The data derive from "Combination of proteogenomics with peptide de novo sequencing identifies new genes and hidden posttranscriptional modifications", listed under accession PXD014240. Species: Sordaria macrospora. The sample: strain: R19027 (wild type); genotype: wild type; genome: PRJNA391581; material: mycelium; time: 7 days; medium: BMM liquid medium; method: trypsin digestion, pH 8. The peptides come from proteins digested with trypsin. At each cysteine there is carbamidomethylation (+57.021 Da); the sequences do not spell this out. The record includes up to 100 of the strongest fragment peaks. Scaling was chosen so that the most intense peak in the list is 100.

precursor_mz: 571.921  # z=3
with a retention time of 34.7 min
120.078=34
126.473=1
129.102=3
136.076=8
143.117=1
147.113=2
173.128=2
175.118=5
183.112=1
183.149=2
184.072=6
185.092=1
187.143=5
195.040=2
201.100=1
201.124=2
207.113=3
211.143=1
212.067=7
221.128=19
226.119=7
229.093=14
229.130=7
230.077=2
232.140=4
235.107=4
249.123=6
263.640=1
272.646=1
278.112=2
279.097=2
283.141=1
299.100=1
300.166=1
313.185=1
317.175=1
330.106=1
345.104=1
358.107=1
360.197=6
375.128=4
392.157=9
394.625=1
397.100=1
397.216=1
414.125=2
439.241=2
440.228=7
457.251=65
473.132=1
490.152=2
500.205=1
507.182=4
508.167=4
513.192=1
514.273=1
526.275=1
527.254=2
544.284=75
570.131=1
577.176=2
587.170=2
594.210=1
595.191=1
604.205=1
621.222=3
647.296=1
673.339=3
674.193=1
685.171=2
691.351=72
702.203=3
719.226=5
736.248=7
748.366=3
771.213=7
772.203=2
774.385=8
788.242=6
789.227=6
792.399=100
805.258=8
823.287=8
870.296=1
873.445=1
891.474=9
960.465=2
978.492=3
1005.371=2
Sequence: NNYDNDSVTFSPQGR (prob. 99%)
Modified residues: none; Chemical formula: C71H104N22O28; Calculated mass: 1712.7390 Da; Explained intensity: 85%; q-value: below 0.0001; From protein: Proteasome subunit alpha type (SMACR_06621, A0A8S8ZIE7); Location: 4-18; Observed mass: 1712.741 Da; Stretches of unproven order: none
Fragment ions:
120.078 → imm(F)
136.076 → imm(Y)
173.128 → int(VT-CO)
175.118 → y1
183.112 → int(VT-H2O)
185.092 → int(SP)
201.100 → a2
201.124 → int(VT)
207.113 → int(FS-CO)
212.067 → b2-NH3
221.128 → int(TF-CO)
226.119 → int(PQ)
229.093 → b2
229.130 → y4 2+
230.077 → int(DN)
232.140 → y2
235.107 → int(FS)
249.123 → int(TF)
263.640 → y5-H2O 2+
272.646 → y5 2+
278.112 → int(NY)
279.097 → int(YD)
283.141 → int(PQG)
345.104 → int(DND)
360.197 → y3
375.128 → b3-NH3
392.157 → b3
439.241 → y4-H2O
440.228 → y4-NH3
457.251 → y4
490.152 → b4-NH3
507.182 → b4
508.167 → int(YDND)
526.275 → y5-H2O
527.254 → y5-NH3
544.284 → y5
604.205 → b5-NH3
621.222 → b5
673.339 → y6-H2O
691.351 → y6
719.226 → b6-NH3
736.248 → b6
774.385 → y7-H2O
792.399 → y7
823.287 → b7
873.445 → y8-H2O
891.474 → y8
978.492 → y9